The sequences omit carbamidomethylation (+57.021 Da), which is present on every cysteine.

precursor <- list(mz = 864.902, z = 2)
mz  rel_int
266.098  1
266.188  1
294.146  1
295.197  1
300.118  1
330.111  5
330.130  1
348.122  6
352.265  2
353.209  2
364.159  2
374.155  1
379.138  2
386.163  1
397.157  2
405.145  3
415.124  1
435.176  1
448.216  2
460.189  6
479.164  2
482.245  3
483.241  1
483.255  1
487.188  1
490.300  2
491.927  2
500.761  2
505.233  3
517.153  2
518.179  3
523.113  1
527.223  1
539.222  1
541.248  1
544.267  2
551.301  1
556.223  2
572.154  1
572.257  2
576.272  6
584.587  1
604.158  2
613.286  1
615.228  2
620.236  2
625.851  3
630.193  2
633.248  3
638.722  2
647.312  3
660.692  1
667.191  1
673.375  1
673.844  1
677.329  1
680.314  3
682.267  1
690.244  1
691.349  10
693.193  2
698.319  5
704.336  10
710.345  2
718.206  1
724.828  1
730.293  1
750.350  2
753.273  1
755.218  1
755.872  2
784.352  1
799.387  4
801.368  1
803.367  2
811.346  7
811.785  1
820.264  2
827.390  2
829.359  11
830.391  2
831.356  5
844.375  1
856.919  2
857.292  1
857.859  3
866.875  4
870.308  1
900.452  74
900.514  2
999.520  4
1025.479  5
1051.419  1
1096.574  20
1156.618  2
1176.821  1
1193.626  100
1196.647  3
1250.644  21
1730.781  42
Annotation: [(448.216, "y4"), (505.233, "y5 +G"), (576.272, "y6 +A"), (647.312, "y7 +A"), (704.336, "y8 +G"), (900.452, "y10 +PV"), (999.520, "y11 +V"), (1096.574, "y12 +P"), (1193.626, "y13 +P"), (1250.644, "y14 +G"), (691.349, "y15(2+) +M"), (755.872, "y16(2+) +E"), (799.387, "y17(2+) +S"), (348.122, "b3 +MSE"), (479.164, "b4 +M"), (633.248, "b6 +GP"), (730.293, "b7 +P"), (829.359, "b8 +V"), (1025.479, "b10 +PV"), (330.111, "b3-H2O"), (518.179, "b5-H2O"), (615.228, "b6-H2O"), (811.346, "b8-H2O"), (801.368, "a8"), (405.145, "internal-SEMG"), (490.300, "internal-PPVPV")]
Potential peptides:
* MSEMGPPVPVGAAGASDR 99%
Chemical formula: C71H117N21O25S2
Monoisotopic mass: 1727.7971 Da
Bond coverage: 13 of 17
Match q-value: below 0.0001

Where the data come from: Protein cleavage by trypsin. Note that the instrument was timsTOF Pro.